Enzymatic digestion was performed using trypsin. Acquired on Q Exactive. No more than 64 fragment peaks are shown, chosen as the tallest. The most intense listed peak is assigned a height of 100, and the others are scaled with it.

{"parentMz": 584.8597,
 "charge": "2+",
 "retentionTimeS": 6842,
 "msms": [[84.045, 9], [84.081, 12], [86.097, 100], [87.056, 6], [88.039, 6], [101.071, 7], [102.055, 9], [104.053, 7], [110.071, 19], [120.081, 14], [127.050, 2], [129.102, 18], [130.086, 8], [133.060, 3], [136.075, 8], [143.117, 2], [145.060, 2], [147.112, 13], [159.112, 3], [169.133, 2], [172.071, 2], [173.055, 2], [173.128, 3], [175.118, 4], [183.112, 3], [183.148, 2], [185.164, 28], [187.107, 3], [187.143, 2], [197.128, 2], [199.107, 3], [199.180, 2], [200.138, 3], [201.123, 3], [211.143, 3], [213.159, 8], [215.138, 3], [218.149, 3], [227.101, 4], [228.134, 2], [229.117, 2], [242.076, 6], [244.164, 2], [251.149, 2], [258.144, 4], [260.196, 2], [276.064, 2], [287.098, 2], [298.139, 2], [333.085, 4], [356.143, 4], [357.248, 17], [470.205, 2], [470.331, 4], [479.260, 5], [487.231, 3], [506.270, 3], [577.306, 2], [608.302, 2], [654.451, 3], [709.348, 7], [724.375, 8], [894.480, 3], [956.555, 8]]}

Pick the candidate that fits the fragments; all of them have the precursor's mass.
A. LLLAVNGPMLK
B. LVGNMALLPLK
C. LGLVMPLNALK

The peptide is LVGNMALLPLK (B).

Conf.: high, 99%
Annotated peaks: 86.097 = immonium L/I | 185.164 = a2 | 129.102 = y1-H2O | 357.248 = y3 | 147.112 = y1 | 84.081 = immonium K-NH3 | 956.555 = y9 | 130.086 = y1-NH3 | 213.159 = b2 | 104.053 = immonium M | 87.056 = immonium N | 470.331 = y4 | 654.451 = y6 | 211.143 = int LP | 260.196 = y2 | 183.148 = int LP-CO | 172.071 = int GN